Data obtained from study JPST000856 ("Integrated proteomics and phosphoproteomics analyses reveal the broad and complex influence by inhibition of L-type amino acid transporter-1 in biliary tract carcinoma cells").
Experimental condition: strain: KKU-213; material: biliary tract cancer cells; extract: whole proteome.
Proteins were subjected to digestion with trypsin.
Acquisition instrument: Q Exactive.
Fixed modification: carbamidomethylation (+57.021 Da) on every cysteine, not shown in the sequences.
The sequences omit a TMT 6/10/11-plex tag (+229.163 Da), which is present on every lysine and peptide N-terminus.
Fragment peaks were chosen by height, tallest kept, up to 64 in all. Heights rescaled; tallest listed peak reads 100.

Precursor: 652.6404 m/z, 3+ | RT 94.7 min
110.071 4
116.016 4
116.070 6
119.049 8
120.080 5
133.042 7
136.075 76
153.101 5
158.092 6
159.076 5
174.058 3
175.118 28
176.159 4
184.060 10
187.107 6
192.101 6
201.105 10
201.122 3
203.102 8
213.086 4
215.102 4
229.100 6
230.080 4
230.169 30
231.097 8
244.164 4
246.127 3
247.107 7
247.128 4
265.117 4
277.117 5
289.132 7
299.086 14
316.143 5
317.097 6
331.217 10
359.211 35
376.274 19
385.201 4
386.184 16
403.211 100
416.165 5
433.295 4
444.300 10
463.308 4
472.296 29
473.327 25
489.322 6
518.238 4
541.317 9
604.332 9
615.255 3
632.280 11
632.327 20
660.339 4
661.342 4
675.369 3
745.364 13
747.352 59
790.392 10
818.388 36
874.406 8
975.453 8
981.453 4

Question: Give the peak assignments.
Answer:
175.118: y1 +R
403.211: y3 +PM
518.238: y4 +D
632.280: y5 +N
745.364: y6 +L
874.406: y7 +E
975.453: y8 +T
359.211: b1 +E
472.296: b2 +I
632.327: b3 +C
747.352: b4 +N(deam)
818.388: b5 +A
981.453: b6 +Y
158.092: y1-NH3
289.132: y2-NH3
385.201: y3-H2O
386.184: y3-NH3
615.255: y5-NH3
331.217: a1
444.300: a2
604.332: a3
790.392: a5
201.105: int(PM-CO)
203.102: int(TE-CO)
213.086: int(DP)
229.100: int(PM)
231.097: int(TE)
247.107: int(YT-H2O)
265.117: int(YT)
133.042: C(cam) immonium
136.075: Y immonium
230.169: cleaved tag

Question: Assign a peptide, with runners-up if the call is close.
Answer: EICN(deam)AYTELNDPMR
Confidence: confident